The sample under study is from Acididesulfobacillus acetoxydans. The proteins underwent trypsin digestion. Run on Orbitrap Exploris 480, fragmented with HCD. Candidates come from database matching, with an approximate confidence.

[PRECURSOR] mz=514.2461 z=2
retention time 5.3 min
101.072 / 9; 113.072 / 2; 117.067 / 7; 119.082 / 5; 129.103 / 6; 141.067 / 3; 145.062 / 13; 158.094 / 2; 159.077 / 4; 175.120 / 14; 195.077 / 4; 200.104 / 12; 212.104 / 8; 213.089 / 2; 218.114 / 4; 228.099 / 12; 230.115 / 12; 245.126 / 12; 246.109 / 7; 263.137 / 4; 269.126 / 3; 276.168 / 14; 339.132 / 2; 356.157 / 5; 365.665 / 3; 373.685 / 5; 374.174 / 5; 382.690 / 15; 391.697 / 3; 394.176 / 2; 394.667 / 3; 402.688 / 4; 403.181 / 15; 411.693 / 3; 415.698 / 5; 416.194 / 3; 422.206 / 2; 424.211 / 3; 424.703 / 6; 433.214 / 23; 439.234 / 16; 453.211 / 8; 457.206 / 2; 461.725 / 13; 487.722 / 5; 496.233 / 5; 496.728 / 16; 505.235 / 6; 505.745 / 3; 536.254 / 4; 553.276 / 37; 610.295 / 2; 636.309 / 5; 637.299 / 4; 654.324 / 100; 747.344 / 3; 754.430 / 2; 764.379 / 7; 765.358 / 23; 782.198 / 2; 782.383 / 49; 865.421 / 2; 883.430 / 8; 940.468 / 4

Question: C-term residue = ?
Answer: Arginine, i.e. R.

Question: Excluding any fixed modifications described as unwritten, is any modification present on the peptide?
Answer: No modification to report.

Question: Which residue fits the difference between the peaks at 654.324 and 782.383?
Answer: The residue matching the gap of 128.059 is glutamine (Q), residue mass 128.059.

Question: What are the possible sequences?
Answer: SGTQTNYTR, 0.99

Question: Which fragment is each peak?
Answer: 654.324 -> y5; 782.383 -> y6; 553.276 -> y4; 765.358 -> y6-NH3; 433.214 -> y7-H2O++; 439.234 -> y3; 382.690 -> y6-H2O++; 276.168 -> y2; 175.120 -> y1; 461.725 -> y8-H2O++; 145.062 -> b2; 230.115 -> int TQ; 228.099 -> b3-H2O; 101.072 -> immonium Q; 212.104 -> int TQ-H2O; 883.430 -> y7; 246.109 -> b3; 764.379 -> y6-H2O; 117.067 -> a2; 356.157 -> b4-H2O; 636.309 -> y5-H2O; 218.114 -> a3; 637.299 -> y5-NH3; 159.077 -> int GT; 536.254 -> y4-NH3; 141.067 -> int GT-H2O; 391.697 -> y6++; 422.206 -> y3-NH3; 457.206 -> b5-H2O; 158.094 -> y1-NH3; 865.421 -> y7-H2O

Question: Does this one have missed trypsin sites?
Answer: None were missed.

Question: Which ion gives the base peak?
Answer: m/z 654.324: y5, the last 5 residues (TNYTR), charge 1+.